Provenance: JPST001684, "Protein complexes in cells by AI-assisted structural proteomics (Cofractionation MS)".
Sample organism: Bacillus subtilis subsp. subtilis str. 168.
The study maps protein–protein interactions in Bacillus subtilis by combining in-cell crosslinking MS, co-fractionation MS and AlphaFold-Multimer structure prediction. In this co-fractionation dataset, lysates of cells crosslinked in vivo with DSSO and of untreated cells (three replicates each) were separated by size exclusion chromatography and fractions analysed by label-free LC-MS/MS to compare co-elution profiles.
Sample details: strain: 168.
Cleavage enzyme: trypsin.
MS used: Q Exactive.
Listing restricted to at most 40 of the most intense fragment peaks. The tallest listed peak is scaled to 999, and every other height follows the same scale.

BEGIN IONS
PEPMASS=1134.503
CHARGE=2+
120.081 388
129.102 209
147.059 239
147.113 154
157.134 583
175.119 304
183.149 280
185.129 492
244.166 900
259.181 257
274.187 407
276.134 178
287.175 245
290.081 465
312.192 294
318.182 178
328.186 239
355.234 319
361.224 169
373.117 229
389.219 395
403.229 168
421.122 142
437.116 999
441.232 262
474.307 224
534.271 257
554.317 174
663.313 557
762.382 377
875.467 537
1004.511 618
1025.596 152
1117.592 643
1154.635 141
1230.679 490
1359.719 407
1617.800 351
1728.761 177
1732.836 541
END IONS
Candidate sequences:
- C[+71.0371]DM[+15.9949]VDDE[+14.0157]ELLELVEMEVR - outside chance, 25%
- C[+71.0371]DM[+15.9949]VDD[+14.0157]EELLELVEMEVR - outside chance, 10%
- another sequence or form - favoured, 65%
Observed mass: 2266.991 Da
Peak identities for the first candidate: 175.119 y1, 274.187 y2, 403.229 y3, 534.271 y4, 663.313 y5, 762.382 y6, 875.467 y7, 1004.511 y8, 1117.592 y9, 1230.679 y10, 1359.719 y11, 1617.800 y13, 1732.836 y14, 290.081 b2, 437.116 b3, 373.117 b3-CH4SO, 147.059 a1